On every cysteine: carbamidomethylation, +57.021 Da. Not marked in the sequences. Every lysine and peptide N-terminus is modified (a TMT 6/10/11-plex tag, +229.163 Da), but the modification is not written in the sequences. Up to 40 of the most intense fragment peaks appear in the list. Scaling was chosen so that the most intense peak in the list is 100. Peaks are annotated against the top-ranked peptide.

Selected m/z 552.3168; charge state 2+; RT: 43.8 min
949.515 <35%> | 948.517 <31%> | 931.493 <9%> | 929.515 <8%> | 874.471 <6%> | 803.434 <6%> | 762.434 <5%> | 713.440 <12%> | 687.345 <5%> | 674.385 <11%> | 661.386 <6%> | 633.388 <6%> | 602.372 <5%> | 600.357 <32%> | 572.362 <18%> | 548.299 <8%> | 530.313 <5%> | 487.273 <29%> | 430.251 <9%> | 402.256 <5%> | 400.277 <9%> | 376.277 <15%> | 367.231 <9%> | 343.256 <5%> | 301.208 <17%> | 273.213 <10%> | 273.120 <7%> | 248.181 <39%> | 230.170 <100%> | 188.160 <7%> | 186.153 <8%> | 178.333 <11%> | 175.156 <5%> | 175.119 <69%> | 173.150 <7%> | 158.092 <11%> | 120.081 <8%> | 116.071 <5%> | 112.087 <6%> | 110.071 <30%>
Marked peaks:
230.170: whole tag
175.119: y1
600.357: b4
487.273: b3
572.362: a4
301.208: b1
713.440: b5
158.092: y1-NH3
674.385: y6
273.213: a1
430.251: b2
929.515: b7
273.120: y2-NH3
803.434: y7
112.087: imm. R-NH3
402.256: a2
Interpretation: AEGILTDR
Certainty: 99%
Modifications: only the fixed ones
Molecular formula: C44[13C]4H83N12[15N]O16
Monoisotopic mass: 1102.6185 Da
Share of listed intensity explained: 56%
Backbone bonds with an ion: 6 of 7
Species: Homo sapiens

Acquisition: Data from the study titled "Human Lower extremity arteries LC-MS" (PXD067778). Species of origin: Homo sapiens. Experimental condition: material: lower extremity artery. Proteolysis was carried out with trypsin. The instrument was TripleTOF 5600, and the fragmentation method was HCD.